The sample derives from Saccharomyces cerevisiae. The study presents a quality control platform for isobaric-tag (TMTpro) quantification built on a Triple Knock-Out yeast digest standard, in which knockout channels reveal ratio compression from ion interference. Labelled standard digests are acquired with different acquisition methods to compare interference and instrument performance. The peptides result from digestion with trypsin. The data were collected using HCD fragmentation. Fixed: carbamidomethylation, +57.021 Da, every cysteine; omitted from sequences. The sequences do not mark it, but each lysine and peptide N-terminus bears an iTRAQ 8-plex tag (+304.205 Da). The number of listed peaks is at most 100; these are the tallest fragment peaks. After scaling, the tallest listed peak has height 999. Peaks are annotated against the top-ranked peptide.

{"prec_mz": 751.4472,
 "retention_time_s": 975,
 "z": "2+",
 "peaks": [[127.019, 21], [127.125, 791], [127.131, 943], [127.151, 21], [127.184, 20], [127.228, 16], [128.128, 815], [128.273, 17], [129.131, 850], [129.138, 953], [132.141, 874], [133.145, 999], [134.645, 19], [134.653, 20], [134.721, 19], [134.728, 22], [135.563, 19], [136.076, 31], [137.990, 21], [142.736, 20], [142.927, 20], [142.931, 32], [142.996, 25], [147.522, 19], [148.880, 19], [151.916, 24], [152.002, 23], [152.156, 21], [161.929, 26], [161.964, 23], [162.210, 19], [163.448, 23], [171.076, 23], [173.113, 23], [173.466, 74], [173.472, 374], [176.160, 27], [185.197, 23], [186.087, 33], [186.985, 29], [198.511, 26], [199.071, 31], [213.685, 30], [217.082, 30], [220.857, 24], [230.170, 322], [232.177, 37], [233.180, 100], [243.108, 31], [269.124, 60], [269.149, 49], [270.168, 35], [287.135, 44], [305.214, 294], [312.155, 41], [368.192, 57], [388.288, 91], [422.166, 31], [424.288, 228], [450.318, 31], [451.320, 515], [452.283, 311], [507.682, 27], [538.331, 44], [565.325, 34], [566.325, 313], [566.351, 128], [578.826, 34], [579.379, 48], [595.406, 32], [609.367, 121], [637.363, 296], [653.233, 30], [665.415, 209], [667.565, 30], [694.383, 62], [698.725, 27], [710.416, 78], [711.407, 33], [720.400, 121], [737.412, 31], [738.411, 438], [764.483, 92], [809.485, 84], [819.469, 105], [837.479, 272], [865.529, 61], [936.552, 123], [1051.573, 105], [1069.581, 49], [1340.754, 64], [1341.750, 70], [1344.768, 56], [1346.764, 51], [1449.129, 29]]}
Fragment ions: 451.32 is y1; 566.35 is y2; 665.42 is y3; 764.48 is y4; 865.53 is y5; 452.28 is b1; 566.33 is b2; 637.36 is b3; 738.41 is b4; 837.48 is b5; 936.55 is b6; 1051.57 is b7; 720.40 is b4-H2O; 819.47 is b5-H2O; 424.29 is a1; 538.33 is a2; 609.37 is a3; 710.42 is a4; 809.49 is a5; 269.12 is int NAT-H2O; 287.14 is int NAT; 305.21 is whole tag
Interpretation: FNATVVDK, probability 99%
Formula: C54[13C]14H112N16[15N]2O19
Intensity explained: 31%
Protein match: Cysteine--tRNA ligase (YNL247W, P53852)
Residues: 131-138
Species: Saccharomyces cerevisiae
Measured neutral mass: 1500.880 Da